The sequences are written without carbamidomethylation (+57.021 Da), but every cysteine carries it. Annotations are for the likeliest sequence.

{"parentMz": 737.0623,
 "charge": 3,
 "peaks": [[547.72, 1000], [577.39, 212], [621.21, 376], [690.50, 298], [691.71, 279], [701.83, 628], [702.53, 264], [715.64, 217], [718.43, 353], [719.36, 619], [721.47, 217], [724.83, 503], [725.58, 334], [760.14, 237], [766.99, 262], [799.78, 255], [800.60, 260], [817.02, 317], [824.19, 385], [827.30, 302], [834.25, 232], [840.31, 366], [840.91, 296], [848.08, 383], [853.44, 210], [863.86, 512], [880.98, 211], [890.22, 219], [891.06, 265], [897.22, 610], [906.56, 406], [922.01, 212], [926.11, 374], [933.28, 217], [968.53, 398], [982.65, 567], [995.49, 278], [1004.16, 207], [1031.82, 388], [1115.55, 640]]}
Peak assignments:
* 547.72 = b10^2
* 577.39 = y5
* 621.21 = b11^2
* 690.50 = y6
* 718.43 = y18^3
* 817.02 = b14^2
* 827.30 = b7
* 853.44 = y7
* 926.11 = b16^2
* 968.53 = y8
* 982.65 = b17^2
* 995.49 = b9
* 1031.82 = b18^2
* 1115.55 = y9
Best candidate: GLHYLNEPAVFDYIFAIVK, 99%
Modifications: none
Molecular formula: C108H157N23O27
Monoisotopic mass: 2208.1619 Da
Mass error: +1.4 ppm
Matched intensity: 40%
Cleavages seen: 11 of 18

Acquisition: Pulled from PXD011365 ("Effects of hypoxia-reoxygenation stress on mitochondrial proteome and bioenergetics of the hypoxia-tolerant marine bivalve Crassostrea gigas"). The sample was sourced from Magallana gigas. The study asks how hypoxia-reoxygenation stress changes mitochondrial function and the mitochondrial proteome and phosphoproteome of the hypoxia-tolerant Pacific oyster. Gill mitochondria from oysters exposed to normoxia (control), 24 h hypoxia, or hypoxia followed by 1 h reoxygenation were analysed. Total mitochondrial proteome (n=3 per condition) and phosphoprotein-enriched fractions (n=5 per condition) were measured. Conditions of this sample: material: gill mitochondria; extract: phosphoprotein-enriched mitochondrial proteins. Digested with trypsin. Expect fragment mass errors of up to 0.5 m/z.